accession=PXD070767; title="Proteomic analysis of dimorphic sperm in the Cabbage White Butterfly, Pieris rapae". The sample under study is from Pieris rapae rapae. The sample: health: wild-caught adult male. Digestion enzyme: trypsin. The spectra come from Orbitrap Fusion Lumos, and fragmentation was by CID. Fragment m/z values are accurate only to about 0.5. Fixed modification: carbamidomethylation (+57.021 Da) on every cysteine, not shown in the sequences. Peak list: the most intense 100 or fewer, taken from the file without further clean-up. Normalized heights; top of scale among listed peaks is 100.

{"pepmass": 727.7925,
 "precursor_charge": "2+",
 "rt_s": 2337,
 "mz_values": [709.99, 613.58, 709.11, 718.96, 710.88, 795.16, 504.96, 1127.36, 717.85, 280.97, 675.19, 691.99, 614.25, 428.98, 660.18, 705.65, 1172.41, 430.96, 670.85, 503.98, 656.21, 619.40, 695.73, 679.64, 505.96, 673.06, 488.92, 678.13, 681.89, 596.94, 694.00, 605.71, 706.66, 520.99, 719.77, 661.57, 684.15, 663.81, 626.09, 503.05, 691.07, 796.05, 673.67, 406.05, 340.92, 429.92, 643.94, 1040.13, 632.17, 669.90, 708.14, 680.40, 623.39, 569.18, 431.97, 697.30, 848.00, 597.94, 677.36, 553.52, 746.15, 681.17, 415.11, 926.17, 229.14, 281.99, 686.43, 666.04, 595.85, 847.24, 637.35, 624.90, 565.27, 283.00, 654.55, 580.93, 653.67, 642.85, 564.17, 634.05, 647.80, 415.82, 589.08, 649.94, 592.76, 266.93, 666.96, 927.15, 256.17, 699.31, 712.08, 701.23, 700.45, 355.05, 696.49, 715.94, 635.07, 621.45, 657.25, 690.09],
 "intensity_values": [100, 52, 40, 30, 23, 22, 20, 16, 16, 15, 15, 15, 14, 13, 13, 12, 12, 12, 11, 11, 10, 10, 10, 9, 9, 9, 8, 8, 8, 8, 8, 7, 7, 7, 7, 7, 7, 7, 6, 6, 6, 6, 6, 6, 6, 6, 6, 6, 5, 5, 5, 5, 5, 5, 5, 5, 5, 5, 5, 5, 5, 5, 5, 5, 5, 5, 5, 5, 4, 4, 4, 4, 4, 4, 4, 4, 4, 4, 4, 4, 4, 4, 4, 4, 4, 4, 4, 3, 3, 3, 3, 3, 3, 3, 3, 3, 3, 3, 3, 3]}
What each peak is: y3 (406.05); b4 (415.11); y4-NH3 (503.98); y10^2 (613.58); b6 (660.18); y11^2 (678.13); precursor-H2O^2 (718.96); y6 (795.16); y6 isotope (796.05); y7 (926.17); y7 isotope (927.15); y9 (1127.36)
Sequence: VEVSNMNCDCAR
Confidence: confident
PTMs: only the fixed ones | Theoretical neutral mass: 1453.5748 Da | Precursor mass error: -3.0 ppm | Cleavages seen: 7 of 11 | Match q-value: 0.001 | From protein: Thyroglobulin type-1 domain-containing protein (PMACD_LOCUS7784, A0A821SH09) | Protein positions: 446-457 | Order not fixed by the main ion series: N7-D9, C10-R12